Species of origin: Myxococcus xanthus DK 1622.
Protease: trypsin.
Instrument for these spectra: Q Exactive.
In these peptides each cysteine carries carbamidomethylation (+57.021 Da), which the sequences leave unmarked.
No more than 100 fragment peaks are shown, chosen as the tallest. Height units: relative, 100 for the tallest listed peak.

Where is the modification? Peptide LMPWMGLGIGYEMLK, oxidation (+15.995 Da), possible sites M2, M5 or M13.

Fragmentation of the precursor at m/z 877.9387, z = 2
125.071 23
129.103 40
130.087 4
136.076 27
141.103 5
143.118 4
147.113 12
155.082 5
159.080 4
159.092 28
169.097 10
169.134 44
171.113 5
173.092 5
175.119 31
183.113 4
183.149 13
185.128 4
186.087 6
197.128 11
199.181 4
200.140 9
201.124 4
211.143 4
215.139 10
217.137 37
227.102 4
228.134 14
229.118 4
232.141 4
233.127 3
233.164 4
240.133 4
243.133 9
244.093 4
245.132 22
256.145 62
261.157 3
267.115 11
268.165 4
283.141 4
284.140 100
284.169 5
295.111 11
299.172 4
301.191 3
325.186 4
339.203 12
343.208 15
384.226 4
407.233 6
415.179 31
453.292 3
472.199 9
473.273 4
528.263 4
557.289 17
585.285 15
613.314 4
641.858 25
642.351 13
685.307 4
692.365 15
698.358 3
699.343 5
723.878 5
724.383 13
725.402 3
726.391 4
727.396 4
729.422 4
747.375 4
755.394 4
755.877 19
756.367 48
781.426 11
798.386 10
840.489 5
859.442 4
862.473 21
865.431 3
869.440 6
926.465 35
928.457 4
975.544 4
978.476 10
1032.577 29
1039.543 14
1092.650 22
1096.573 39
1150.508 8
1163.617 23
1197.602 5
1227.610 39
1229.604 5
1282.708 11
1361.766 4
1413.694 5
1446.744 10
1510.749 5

y6 at 756.367, y8 at 926.465 and y10 at 1096.573 will fit M13 but will not fit M5. Checked against y6 at 756.367, y10 at 1096.573 and y11 at 1227.610: M13 fits, no fit for M2. Localized to M13: LMPWMGLGIGYEM(+15.99)LK.

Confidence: confident
Annotated peaks:
y6: 756.367
y1-H2O: 129.103
y11: 1227.610
y10: 1096.573
a2: 217.137
y8: 926.465
internal MPW: 415.179
y10-CH4SO: 1032.577
imm W: 159.092
imm Y: 136.076
y11-CH4SO: 1163.617
b2: 245.132
y8-CH4SO: 862.473
y13^2: 755.877
internal PWMGL: 585.285
y6-CH4SO: 692.365
internal GLG: 228.134
y9: 1039.543
y1: 147.113
y13-CH4SO: 1446.744
internal PWMG: 472.199
y7: 869.440
y3: 407.233
y12: 1413.694
y13: 1510.749
y13-CH4SO^2: 723.878
y5: 699.343
y1-NH3: 130.087
b4: 528.263